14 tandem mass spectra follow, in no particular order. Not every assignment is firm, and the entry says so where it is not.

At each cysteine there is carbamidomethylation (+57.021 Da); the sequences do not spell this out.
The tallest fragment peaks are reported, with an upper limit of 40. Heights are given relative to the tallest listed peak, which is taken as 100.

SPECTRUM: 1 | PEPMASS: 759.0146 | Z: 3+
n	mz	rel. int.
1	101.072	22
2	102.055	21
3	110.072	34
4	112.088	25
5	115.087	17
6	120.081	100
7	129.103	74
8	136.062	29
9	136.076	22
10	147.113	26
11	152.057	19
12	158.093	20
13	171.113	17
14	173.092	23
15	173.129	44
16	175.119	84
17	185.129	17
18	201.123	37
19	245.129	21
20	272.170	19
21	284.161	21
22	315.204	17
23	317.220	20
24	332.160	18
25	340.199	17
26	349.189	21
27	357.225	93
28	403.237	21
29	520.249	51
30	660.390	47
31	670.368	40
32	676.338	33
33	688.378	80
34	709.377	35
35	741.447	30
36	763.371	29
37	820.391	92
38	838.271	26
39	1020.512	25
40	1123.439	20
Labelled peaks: no assignments
Best candidate: unidentified
Precursor neutral mass: 2274.022 Da

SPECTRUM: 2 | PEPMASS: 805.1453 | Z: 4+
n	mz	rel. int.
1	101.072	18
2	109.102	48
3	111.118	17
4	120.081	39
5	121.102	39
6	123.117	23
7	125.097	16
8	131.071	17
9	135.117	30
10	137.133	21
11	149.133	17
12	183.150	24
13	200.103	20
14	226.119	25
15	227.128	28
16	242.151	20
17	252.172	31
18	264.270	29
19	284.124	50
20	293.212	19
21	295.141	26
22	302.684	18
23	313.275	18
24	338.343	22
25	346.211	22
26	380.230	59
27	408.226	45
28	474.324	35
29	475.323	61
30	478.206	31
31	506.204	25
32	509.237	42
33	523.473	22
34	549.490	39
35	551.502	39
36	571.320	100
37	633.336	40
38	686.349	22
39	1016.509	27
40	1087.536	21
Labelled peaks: no assignments
Best candidate: unidentified
Precursor neutral mass: 3216.552 Da

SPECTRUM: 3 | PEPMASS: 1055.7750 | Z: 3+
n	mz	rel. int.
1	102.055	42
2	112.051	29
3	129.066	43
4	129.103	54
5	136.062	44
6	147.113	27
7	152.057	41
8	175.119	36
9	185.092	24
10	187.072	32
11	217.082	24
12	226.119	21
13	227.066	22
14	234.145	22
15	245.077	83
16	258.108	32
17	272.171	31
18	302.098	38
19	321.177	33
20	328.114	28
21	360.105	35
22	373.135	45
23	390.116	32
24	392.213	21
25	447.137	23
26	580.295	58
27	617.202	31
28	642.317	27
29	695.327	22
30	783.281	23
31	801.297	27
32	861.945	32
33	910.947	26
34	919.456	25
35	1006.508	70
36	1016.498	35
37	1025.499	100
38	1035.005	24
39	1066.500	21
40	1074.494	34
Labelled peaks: no assignments
Best candidate: no peptide assigned
Precursor neutral mass: 3164.303 Da

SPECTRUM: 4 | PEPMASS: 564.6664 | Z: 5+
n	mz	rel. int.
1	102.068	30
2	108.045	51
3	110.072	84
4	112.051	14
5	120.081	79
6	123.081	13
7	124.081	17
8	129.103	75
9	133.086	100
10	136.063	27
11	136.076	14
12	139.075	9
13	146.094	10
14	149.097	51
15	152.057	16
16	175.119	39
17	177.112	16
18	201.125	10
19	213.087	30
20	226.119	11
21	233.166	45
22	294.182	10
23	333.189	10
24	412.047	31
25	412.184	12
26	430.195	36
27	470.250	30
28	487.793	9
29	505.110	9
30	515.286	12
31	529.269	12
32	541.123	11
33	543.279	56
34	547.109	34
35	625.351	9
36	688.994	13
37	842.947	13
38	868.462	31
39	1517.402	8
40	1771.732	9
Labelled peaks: no assignments
Best candidate: unknown
Precursor neutral mass: 2818.296 Da

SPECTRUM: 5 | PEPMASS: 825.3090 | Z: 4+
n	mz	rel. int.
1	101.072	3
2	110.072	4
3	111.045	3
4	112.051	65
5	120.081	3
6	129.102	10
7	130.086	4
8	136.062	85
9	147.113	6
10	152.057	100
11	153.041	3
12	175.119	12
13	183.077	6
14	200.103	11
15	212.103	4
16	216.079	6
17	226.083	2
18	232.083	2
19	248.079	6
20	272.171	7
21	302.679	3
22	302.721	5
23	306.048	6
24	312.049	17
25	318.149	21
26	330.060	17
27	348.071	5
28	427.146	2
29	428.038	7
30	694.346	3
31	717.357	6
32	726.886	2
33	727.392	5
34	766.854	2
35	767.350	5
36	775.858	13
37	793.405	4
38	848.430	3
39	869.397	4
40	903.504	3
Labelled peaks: no assignments
Best candidate: unidentified
Precursor neutral mass: 3297.207 Da

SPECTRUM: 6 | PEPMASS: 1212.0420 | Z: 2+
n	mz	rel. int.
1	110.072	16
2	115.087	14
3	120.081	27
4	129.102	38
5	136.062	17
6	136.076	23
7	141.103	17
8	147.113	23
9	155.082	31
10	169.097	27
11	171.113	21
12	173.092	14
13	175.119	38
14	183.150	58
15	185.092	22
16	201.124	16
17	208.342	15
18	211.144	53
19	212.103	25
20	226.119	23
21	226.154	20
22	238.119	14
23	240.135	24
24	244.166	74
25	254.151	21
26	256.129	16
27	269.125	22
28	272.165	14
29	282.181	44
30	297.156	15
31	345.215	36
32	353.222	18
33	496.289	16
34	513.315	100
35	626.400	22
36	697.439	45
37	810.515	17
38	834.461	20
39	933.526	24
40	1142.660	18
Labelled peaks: no assignments
Best candidate: unknown
Precursor neutral mass: 2422.069 Da

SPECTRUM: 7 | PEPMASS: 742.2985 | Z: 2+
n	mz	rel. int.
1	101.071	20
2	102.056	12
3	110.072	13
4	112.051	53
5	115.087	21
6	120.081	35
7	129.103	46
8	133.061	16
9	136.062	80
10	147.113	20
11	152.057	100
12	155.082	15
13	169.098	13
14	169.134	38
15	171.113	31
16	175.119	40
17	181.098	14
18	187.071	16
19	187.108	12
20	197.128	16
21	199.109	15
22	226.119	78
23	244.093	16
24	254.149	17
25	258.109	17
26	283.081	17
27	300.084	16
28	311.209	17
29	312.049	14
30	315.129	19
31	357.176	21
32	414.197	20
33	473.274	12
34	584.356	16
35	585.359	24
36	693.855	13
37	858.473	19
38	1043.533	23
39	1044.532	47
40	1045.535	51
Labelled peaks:
102.056: immonium E
175.119: y1
199.109: b2-NH3
Best candidate: KSS[Phospho]MAES[Phospho]LLSDR [20%]; alternatively KS[Phospho]SMAES[Phospho]LLSDR [10%]; alternatively KSSMAES[Phospho]LLS[Phospho]DR [10%]; alternatively KS[Phospho]S[Phospho]MAESLLSDR [5%]
The peaks do not settle the modification site.
Precursor neutral mass: 1482.582 Da

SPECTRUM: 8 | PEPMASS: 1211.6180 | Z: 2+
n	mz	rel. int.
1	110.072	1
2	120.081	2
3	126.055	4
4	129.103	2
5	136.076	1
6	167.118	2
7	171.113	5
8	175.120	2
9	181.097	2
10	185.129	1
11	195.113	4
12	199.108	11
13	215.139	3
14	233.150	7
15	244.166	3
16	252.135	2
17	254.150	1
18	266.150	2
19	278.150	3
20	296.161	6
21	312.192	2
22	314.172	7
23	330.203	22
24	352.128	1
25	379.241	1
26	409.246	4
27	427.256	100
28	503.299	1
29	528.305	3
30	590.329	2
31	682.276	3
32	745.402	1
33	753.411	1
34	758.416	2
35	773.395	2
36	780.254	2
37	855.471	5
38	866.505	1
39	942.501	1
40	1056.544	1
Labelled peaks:
110.072: immonium H
167.118: b2-H2O
171.113: int. TP-CO
181.097: int. TP-H2O
185.129: b2
195.113: int. PP
199.108: int. TP
215.139: y2-H2O
233.150: y2
244.166: a3
254.150: b3-H2O
266.150: int. PPA
278.150: int. TPP-H2O
296.161: int. TPP
312.192: y3-H2O
330.203: y3
352.128: int. AIS[Phospho]
409.246: y4-H2O
427.256: y4
528.305: y5
773.395: b8-H2O
1056.544: b11
Best candidate: IASPVDAHPPALTTTAIS[Phospho]ATPPTL [25%]; alternatively IASPVDAHPPALT[Phospho]TTAISATPPTL [20%]; alternatively IASPVDAHPPALTTT[Phospho]AISATPPTL [15%]; alternatively IASPVDAHPPALTT[Phospho]TAISATPPTL [15%]
The peaks do not settle the modification site.
Precursor neutral mass: 2421.221 Da

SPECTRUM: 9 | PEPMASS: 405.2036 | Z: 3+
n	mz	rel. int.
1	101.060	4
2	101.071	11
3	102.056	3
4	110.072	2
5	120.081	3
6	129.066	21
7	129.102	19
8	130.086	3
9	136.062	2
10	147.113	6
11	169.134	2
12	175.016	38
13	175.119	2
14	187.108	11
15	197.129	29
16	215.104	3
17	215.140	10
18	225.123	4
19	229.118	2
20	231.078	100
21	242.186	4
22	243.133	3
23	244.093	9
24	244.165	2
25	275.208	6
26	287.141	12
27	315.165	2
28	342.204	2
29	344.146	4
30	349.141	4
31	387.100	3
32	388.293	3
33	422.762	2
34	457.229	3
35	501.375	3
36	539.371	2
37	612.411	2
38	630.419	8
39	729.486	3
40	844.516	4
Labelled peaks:
101.071: a1
102.056: immonium E
129.102: y1-H2O
130.086: y1-NH3
147.113: y1
244.093: b2
315.165: a3
Best candidate: QDVGPEATPATK [20%]; alternatively EVHEACVNKK [10%]
The fragments do not clearly separate these candidates.
Precursor neutral mass: 1212.589 Da

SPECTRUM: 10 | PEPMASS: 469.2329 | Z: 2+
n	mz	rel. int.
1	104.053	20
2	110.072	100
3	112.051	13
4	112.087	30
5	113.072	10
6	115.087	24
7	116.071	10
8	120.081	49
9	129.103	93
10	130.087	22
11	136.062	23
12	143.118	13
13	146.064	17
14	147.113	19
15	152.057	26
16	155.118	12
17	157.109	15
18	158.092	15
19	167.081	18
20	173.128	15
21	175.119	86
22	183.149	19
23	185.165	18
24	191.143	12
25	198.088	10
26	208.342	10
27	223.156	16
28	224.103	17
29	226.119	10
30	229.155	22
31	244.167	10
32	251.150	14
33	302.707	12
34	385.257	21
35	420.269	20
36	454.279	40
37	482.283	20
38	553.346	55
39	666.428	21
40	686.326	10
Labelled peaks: no assignments
Best candidate: unidentified
Precursor neutral mass: 936.451 Da

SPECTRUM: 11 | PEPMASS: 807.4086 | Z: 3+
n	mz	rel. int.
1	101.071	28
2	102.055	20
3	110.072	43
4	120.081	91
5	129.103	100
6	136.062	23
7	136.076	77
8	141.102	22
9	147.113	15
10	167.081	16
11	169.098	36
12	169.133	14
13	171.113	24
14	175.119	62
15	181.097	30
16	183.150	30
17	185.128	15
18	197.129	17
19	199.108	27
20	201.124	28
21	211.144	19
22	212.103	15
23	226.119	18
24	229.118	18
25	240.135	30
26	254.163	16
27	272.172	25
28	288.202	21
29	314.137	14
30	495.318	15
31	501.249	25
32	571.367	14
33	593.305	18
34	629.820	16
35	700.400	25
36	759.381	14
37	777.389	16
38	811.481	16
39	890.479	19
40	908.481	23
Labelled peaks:
101.071: immonium Q
102.055: immonium E
110.072: immonium H
120.081: immonium F
175.119: y1
288.202: y2
571.367: y5-H3PO4
593.305: b5
700.400: y6-H3PO4
777.389: b7-H2O
890.479: b8-H2O
908.481: b8
Best candidate: LQDHVTTIPTVGFNVET[Phospho]VTLR [65%]; alternatively LQDHVTTIPTVGFNVETVT[Phospho]LR [20%]
The peaks do not settle the modification site.
Precursor neutral mass: 2419.204 Da

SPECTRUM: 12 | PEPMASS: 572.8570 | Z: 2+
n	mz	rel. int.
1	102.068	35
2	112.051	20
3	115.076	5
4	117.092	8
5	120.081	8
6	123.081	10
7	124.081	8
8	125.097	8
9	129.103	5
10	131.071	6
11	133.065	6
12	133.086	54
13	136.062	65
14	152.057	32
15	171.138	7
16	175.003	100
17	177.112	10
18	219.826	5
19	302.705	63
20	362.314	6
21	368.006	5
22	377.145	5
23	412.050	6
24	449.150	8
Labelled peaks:
129.103: y1-H2O
Best candidate: KLRLIESASK [60%]
Precursor neutral mass: 1143.699 Da

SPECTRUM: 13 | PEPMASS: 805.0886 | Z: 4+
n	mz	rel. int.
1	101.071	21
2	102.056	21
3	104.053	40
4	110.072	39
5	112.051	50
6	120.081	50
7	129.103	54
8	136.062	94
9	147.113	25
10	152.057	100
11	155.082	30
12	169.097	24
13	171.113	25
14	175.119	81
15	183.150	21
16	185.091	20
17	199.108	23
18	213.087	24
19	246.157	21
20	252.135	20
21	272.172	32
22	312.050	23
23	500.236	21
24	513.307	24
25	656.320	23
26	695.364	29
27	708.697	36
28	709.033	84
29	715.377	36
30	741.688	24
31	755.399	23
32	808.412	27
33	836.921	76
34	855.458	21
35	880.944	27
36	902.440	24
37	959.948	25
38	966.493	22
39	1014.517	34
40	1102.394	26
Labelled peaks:
101.071: immonium Q
102.056: immonium E
104.053: immonium M
110.072: immonium H
175.119: y1
695.364: y6
715.377: y14-H3PO4++
808.412: y16-H3PO4++
836.921: y17-H3PO4++
902.440: y18-H3PO4++
959.948: y19-H3PO4++
1102.394: b11
Best candidate: VPEADMDGDGDVDMGGEAARQPS[Phospho]AAPSQAHR [85%]
Chemical formula: C125H198N41O53PS2
Theoretical neutral mass: 3216.3238 Da
Precursor neutral mass: 3216.325 Da

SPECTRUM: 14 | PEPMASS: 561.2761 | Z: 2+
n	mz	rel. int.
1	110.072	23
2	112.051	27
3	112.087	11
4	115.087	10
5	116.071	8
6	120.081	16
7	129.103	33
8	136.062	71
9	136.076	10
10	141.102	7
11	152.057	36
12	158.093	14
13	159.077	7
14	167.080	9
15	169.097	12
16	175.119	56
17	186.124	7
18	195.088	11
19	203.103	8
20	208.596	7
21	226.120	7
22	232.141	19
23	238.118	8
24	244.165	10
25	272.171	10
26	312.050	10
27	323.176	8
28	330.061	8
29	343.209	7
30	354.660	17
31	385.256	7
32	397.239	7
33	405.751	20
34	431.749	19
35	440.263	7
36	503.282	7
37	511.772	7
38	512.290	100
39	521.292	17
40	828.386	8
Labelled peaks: no assignments
Best candidate: unknown
Precursor neutral mass: 1120.538 Da

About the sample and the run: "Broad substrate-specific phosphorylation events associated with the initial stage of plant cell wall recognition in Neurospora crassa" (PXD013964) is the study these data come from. The origin of the sample is Neurospora crassa. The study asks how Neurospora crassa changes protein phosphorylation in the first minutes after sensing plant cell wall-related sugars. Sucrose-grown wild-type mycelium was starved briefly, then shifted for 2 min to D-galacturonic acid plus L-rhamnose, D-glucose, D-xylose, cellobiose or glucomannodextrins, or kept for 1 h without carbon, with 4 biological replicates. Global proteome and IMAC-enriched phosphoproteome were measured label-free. Proteolysis: trypsin. MS/MS acquired on Q Exactive.